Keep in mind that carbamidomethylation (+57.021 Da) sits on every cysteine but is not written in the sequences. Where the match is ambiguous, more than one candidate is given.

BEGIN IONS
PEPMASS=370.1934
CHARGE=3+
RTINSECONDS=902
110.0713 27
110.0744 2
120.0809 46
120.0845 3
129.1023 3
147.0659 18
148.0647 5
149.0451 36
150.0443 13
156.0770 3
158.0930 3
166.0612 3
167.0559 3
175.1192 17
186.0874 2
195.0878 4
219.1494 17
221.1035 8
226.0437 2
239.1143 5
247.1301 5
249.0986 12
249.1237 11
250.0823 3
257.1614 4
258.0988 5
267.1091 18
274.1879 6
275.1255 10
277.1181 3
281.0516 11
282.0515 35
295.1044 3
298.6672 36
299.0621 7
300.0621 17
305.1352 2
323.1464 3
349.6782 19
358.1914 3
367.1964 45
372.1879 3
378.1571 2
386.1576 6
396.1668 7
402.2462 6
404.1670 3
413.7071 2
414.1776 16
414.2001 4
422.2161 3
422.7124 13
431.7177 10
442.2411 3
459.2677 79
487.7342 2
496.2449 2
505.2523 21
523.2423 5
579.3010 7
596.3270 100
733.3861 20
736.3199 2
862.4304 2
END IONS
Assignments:
175.12: y(1) +R
274.19: y(2) +V
402.25: y(3) +Q
459.27: y(4) +G
596.33: y(5) +H
298.67: y(5)++
733.39: y(6) +H
367.20: y(6)++
862.43: y(7) +E
431.72: y(7)++
505.25: y(8)++ +F
158.09: y(1)-NH3
257.16: y(2)-NH3
442.24: y(4)-NH3
579.30: y(5)-NH3
422.71: y(7)-H2O++
496.24: y(8)-H2O++
219.15: a(2)
186.09: internal GQ
195.09: internal HG
239.11: internal EH-CO
247.13: internal HH-CO
249.10: internal EH-H2O
249.12: internal FE-CO
267.11: internal EH
275.13: internal HH
277.12: internal FE
323.15: internal HGQ
386.16: internal EHH-H2O
396.17: internal FEH-H2O
404.17: internal EHH
414.18: internal FEH
422.22: internal HGQV
110.07: immonium H
120.08: immonium F
Putative peptide: VFEHHGQVR, 99%
Theoretical neutral mass: 1107.5574 Da | Error: +0.9 ppm | Precursor neutral mass: 1107.558 Da | Order not fixed by the main ion series: none

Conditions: The biological material was derived from Homo sapiens. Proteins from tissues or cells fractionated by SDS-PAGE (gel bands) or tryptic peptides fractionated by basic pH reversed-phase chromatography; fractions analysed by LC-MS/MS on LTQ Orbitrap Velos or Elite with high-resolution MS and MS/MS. The sample: clinical group: histologically normal; time: adult; material: testis; extract: basic reversed-phase peptide fractionation; method: basic reversed-phase fractionation, LTQ Orbitrap Elite; fraction: 06. The digest was prepared with trypsin. Precursor fragmentation: HCD.